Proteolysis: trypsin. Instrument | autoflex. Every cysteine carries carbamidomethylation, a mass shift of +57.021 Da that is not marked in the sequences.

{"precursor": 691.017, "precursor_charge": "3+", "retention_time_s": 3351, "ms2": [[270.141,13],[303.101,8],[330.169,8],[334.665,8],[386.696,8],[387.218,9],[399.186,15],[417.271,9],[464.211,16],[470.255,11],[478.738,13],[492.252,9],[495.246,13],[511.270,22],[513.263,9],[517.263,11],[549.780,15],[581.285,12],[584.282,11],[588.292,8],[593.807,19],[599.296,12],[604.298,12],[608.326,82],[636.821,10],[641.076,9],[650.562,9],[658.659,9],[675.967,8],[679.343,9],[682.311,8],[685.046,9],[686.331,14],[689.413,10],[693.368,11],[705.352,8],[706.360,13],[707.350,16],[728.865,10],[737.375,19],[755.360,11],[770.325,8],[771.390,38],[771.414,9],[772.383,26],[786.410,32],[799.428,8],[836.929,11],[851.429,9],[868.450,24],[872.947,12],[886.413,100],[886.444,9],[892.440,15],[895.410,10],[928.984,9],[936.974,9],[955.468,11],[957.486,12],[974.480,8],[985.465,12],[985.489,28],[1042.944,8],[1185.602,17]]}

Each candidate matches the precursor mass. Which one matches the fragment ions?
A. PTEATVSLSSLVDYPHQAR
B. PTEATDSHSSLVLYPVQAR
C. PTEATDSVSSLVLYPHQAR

It is A, PTEATVSLSSLVDYPHQAR. The b and y ions that match come to 17 for A, 4 for B and 7 for C.

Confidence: 99%
Peak assignments: 886.413 = y7; 608.326 = y5; 771.390 = y6; 786.410 = y14 2+; 985.489 = y8; 868.450 = b9-H2O; 511.270 = y4; 1185.602 = y10; 549.780 = y9 2+; 399.186 = b4; 686.331 = b7; 581.285 = b6-H2O; 599.296 = b6; 836.929 = y15 2+; 693.368 = y12 2+; 955.468 = b10-H2O; 636.821 = y11 2+; 886.444 = b9; 936.974 = y17 2+; 799.428 = b8